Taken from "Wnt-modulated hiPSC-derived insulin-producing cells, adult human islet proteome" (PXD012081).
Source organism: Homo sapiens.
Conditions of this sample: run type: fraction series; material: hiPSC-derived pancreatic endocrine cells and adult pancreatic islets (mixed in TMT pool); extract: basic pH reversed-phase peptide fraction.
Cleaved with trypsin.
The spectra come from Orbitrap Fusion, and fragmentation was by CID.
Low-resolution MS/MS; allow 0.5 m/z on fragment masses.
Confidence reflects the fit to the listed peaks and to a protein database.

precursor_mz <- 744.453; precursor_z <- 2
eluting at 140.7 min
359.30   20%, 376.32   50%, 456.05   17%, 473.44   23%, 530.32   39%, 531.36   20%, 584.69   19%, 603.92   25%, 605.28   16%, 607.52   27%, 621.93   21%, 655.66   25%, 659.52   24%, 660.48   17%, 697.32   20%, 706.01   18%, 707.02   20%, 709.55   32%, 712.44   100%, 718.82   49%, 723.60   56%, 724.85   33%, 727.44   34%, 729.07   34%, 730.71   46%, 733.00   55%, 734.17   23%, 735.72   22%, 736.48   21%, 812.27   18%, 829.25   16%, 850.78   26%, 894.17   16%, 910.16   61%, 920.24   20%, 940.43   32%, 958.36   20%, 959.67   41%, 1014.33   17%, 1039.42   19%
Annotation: y1 +K(tmt) 376.32, y4 +ALV 659.52, b3 +(tmt)-GQD 530.32, y1-NH3 359.30, prec-H2O++ 735.72
First choice: (tmt)-GQDWIALVK(tmt)
Certainty: probable, 90%
Matched intensity: 13% | Cleavages seen: 3 of 8 | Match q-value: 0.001 | Order not fixed by the main ion series: G1-D3, W4-I5, A6-V8